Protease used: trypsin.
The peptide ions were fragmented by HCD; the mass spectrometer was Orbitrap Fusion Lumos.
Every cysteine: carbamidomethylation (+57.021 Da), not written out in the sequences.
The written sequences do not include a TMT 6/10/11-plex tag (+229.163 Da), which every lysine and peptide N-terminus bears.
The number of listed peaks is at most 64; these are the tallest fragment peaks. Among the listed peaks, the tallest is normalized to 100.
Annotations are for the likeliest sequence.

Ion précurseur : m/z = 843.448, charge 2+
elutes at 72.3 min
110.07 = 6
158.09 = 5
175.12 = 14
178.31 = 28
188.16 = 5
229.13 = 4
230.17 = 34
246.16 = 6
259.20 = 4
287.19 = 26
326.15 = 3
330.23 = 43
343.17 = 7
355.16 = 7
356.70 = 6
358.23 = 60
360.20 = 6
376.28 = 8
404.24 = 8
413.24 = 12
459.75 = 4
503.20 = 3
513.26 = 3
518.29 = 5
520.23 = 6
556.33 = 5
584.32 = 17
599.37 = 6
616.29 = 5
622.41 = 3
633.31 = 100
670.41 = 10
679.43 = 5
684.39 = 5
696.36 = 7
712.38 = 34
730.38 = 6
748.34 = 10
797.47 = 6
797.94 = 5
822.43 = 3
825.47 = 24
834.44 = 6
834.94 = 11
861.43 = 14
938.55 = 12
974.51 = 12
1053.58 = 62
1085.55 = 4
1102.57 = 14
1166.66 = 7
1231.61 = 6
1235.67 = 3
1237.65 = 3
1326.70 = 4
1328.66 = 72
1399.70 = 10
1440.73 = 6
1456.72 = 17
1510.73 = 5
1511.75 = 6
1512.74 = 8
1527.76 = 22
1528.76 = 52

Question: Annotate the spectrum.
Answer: 175.12 y(1) +R, 246.16 y(2) +A, 360.20 y(3) +N, 520.23 y(4) +C, 633.31 y(5) +L, 748.34 y(6) +D, 861.43 y(7) +L, 974.51 y(8) +I, 1102.57 y(9) +Q, 1231.61 y(10) +E, 1328.66 y(11) +P, 1399.70 y(12) +A, 287.19 b(1) +G, 358.23 b(2) +A, 584.32 b(4) +PE, 712.38 b(5) +Q, 825.47 b(6) +I, 938.55 b(7) +L, 1053.58 b(8) +D, 1166.66 b(9) +L, 1326.70 b(10) +C, 1440.73 b(11) +N, 158.09 y(1)-NH3, 229.13 y(2)-NH3, 343.17 y(3)-NH3, 503.20 y(4)-NH3, 616.29 y(5)-NH3, 1085.55 y(9)-NH3, 259.20 a(1), 330.23 a(2), 556.33 a(4), 684.39 a(5), 797.47 a(6), 834.44 precursor-H2O(2+), 834.94 precursor-NH3(2+), 355.16 PEQ internal, 696.36 PEQILD internal, 230.17 intact tag

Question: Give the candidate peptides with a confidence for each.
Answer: GAPEQILDLCNAR
P(correct): 0.99

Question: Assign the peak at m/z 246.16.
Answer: m/z: 246.16 | Ion: y(2) | Description: the last 2 residues (AR), charge 1+

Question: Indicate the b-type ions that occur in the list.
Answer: b1, b2, b4, b5, b6, b7, b8, b9, b10 and b11.